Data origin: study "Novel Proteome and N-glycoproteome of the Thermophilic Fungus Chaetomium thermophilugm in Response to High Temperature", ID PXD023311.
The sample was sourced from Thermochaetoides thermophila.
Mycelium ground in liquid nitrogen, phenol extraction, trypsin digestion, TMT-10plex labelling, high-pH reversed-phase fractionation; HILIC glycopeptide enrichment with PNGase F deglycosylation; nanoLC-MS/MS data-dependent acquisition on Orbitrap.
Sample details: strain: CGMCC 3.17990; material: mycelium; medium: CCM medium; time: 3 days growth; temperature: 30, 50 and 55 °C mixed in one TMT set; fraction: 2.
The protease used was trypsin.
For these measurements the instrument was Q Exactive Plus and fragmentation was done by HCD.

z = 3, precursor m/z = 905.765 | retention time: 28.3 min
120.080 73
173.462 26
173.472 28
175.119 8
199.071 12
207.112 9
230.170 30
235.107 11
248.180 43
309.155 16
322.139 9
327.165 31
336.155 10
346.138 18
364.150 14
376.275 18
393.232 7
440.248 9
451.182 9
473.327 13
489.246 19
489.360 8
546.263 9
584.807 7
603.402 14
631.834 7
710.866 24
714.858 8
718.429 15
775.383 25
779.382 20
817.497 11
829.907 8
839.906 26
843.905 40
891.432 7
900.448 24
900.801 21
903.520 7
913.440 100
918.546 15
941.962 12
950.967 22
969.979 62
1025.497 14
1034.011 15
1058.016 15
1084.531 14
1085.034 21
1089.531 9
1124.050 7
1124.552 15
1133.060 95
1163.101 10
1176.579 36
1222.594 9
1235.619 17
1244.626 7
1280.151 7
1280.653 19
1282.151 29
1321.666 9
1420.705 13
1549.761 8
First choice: [+42.0106]-SSFSPTQIFEEGTTEEK[+229.1629]GENAR [99%]
Formula: C113[13C]4H180N29[15N]O44; Monoisotopic mass: 2714.2874 Da; Matched intensity: 58%; Bonds covered: 13 of 21; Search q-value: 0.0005; Species: Chaetomium thermophilum; Measured neutral mass: 2714.273 Da; Residues the ladder does not order: S1-F3, G12-T13, T14-E16, G18-A21
Fragment assignments: 175.119 [y1]; 546.263 [y5]; 903.520 [y6]; 631.834 [y9 2+]; 710.866 [y11 2+]; 1549.761 [y12]; 775.383 [y12 2+]; 839.906 [y13 2+]; 913.440 [y14 2+]; 969.979 [y15 2+]; 1034.011 [y16 2+]; 1084.531 [y17 2+]; 1133.060 [y18 2+]; 1176.579 [y19 2+]; 364.150 [b3]; 451.182 [b4]; 1025.497 [y16-NH3 2+]; 1124.050 [y18-H2O 2+]; 1124.552 [y18-NH3 2+]; 199.071 [b2-H2O]; 346.138 [b3-H2O]; 336.155 [a3]; 207.112 [internal SF-CO]; 235.107 [internal SF]; 309.155 [internal PTQ-H2O]; 322.139 [internal SFS]; 327.165 [internal PTQ]; 440.248 [internal PTQI]; 120.080 [Imm-F]; 230.170 [tag ion]; 1085.034 [y17 2+ 13C]